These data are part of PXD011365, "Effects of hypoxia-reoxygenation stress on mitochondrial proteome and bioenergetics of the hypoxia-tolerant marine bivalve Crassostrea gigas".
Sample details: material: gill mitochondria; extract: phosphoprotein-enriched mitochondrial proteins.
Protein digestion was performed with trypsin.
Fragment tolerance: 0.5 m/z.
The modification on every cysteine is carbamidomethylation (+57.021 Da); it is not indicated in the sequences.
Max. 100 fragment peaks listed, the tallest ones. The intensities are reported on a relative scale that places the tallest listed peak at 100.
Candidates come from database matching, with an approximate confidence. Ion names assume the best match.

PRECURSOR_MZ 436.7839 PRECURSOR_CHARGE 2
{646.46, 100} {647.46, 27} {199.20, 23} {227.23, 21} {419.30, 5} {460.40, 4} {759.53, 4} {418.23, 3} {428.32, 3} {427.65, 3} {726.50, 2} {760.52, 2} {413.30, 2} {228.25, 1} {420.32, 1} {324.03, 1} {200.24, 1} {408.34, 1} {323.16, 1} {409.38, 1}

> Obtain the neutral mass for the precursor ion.
Neutral mass = 2 × (m/z − 1.00728) = 871.553 Da.

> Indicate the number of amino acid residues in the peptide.
Number of residues: 7.

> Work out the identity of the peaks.
* 460.40 = y4
* 646.46 = y5
* 759.53 = y6
* 227.23 = b2
* 413.30 = b3
* 726.50 = b6
* 199.20 = a2
* 647.46 = y5 M+1
* 760.52 = y6 M+1

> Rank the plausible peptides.
LLWSLLK - 0.99

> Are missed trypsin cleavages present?
No missed cleavages.